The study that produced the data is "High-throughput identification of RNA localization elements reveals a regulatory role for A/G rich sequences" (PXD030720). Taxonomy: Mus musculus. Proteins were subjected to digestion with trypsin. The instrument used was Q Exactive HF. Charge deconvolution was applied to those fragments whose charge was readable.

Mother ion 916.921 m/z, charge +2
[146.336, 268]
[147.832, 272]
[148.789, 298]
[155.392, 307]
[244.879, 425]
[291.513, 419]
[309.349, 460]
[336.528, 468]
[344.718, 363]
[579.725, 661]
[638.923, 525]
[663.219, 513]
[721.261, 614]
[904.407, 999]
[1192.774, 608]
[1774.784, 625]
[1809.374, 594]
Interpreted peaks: 904.41 y(9)
Assignment: GTENGVNGTVTSNGADSPR
Certainty: about even, 60%
Other possibilities: none close